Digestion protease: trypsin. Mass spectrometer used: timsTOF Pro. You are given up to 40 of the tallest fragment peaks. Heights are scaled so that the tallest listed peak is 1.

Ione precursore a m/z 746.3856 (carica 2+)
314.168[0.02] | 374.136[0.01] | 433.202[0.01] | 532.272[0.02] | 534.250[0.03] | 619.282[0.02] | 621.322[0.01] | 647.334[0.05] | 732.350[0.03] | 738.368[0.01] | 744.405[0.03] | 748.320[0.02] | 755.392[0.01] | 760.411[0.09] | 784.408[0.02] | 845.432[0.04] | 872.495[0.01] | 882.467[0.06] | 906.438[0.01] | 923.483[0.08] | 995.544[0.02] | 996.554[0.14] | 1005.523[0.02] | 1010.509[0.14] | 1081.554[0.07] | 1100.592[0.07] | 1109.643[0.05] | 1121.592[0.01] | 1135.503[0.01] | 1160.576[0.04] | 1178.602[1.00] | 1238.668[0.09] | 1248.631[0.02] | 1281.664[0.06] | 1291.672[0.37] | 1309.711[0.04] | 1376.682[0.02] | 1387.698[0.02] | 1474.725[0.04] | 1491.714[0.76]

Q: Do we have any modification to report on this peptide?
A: No modification to report.

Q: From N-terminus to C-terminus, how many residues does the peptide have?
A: Residues: 13.

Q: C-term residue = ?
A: Arginine, R.

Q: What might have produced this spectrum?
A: AELPASYLITEER [99%]

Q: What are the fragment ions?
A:
b3: 314.168
y3: 433.202
y9-H2O^2: 532.272
y4: 534.250
y5: 647.334
b7: 732.350
y6: 760.411
b8: 845.432
y7-NH3: 906.438
y7: 923.483
y8: 1010.509
y9: 1081.554
y10-H2O: 1160.576
y10: 1178.602
y11: 1291.672

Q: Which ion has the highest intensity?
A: It is y10 at m/z 1178.602: the last 10 residues (PASYLITEER), charge 1+.

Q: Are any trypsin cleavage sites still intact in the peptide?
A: No, none.